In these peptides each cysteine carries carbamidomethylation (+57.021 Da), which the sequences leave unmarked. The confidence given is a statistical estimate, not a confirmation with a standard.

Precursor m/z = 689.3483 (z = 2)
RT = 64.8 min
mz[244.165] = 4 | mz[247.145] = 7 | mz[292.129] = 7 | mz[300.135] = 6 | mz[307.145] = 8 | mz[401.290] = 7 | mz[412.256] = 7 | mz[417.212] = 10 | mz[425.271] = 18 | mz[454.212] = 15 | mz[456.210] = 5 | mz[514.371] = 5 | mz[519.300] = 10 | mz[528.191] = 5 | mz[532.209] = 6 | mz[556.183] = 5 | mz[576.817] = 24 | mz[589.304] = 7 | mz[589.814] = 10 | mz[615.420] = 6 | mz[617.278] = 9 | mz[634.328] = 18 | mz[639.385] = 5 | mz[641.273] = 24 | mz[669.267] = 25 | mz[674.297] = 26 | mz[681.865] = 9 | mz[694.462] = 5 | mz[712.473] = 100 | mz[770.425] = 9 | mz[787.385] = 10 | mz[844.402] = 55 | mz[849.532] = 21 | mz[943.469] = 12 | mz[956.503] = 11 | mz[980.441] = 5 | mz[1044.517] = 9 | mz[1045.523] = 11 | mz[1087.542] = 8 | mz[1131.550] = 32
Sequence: VFSTVGLGYFCK [0.99]
PTMs: only the fixed ones | Calculated monoisotopic mass: 1376.6799 Da | Precursor mass error: +1.6 ppm | Backbone bonds with an ion: 9 of 11 | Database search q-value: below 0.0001 | Stretches of unproven order: V1-F2, C11-K12
Peaks accounted for:
mz[244.165] = 4 "unassigned" | mz[247.145] = 7 "b2" | mz[292.129] = 7 "unassigned" | mz[300.135] = 6 "unassigned" | mz[307.145] = 8 "y2" | mz[401.290] = 7 "unassigned" | mz[412.256] = 7 "unassigned" | mz[417.212] = 10 "b4-H2O" | mz[425.271] = 18 "unassigned" | mz[454.212] = 15 "y3" | mz[456.210] = 5 "unassigned" | mz[514.371] = 5 "unassigned" | mz[519.300] = 10 "unassigned" | mz[528.191] = 5 "internal-GYFC" | mz[532.209] = 6 "unassigned" | mz[556.183] = 5 "unassigned" | mz[576.817] = 24 "unassigned" | mz[589.304] = 7 "unassigned" | mz[589.814] = 10 "unassigned" | mz[615.420] = 6 "unassigned" | mz[617.278] = 9 "y4" | mz[634.328] = 18 "unassigned" | mz[639.385] = 5 "unassigned" | mz[641.273] = 24 "unassigned" | mz[669.267] = 25 "unassigned" | mz[674.297] = 26 "y5" | mz[681.865] = 9 "unassigned" | mz[694.462] = 5 "unassigned" | mz[712.473] = 100 "unassigned" | mz[770.425] = 9 "unassigned" | mz[787.385] = 10 "y6" | mz[844.402] = 55 "y7" | mz[849.532] = 21 "unassigned" | mz[943.469] = 12 "y8" | mz[956.503] = 11 "unassigned" | mz[980.441] = 5 "unassigned" | mz[1044.517] = 9 "y9" | mz[1045.523] = 11 "y9 isotope" | mz[1087.542] = 8 "unassigned" | mz[1131.550] = 32 "y10"

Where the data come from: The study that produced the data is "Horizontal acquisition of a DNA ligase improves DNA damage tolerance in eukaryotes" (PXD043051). Sampled organism(s): Adineta vaga. Conditions of this sample: material: whole animal soluble protein extract. Proteins were digested with trypsin. Run on timsTOF Pro.